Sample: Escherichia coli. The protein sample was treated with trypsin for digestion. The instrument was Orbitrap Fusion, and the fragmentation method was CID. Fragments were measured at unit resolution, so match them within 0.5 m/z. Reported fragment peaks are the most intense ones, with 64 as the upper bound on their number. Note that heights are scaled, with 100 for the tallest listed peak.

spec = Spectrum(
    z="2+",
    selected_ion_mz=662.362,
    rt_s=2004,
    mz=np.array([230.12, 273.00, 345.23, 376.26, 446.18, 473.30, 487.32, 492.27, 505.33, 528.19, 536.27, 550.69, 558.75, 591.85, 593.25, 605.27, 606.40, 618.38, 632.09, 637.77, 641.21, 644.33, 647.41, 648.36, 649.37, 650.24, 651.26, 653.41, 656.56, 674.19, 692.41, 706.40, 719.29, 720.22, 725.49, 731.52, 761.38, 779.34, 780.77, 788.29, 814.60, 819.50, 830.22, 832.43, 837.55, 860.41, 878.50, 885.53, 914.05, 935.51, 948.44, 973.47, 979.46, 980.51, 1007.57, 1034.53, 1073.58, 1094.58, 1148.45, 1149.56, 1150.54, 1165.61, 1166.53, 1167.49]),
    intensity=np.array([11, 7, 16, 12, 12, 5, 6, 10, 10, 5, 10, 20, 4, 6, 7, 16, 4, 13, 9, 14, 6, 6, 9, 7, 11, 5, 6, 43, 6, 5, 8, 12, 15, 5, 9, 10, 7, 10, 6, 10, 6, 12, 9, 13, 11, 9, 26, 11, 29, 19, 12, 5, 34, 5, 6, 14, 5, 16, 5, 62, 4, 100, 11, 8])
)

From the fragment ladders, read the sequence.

The precursor m/z of 662.362 at charge 2+ translates to a neutral mass of 1322.709 Da.

From a start of water plus a proton (19.018), the y ions read from the C-terminal end:
y ion 446.18: +427.16 = a stretch that the mass alone does not identify
y ion 719.29: +273.11 = possibly C(+57.02) + L/I, or S + W
y ion 832.43: +113.14 = L/I
y ion 979.46: +147.03 = F
Gap from the last y ion to MH+: 344.26 = D with the terminal +229.16

Beginning at a proton (1.007), read the b ions from the N-terminus:
b1 345.23: +344.22 = D with the terminal +229.16
b2 492.27: +147.04 = F
b3 605.27: +113.00 = L/I
b4 692.41: +87.14 = S
b5 779.34: +86.93 = S
b6 878.50: +99.16 = V
b7 935.51: +57.01 = G
b8 1034.53: +99.02 = V
b9 1149.56: +115.03 = D
From the last b ion up to MH+ less water: 156.15 = R

The peptide assignment is (+229.16)-DFLSSVGVDR, for which the calculated mass is 1322.703 Da. The steps do not tell L from I, so the letters chosen there are not shown by the ladders.

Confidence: very high
Peaks accounted for:
| m/z | ion |
|---|---|
| 345.23 | b1 |
| 446.18 | y4 |
| 492.27 | b2 |
| 528.19 | y5-NH3 |
| 605.27 | b3 |
| 606.40 | b3 isotope |
| 653.41 | precursor-H2O++ |
| 674.19 | b4-H2O |
| 692.41 | b4 |
| 719.29 | y7 |
| 720.22 | y7 isotope |
| 761.38 | b5-H2O |
| 779.34 | b5 |
| 832.43 | y8 |
| 860.41 | b6-H2O |
| 878.50 | b6 |
| 935.51 | b7 |
| 979.46 | y9 |
| 980.51 | y9 isotope |
| 1034.53 | b8 |
| 1149.56 | b9 |
| 1150.54 | b9 isotope |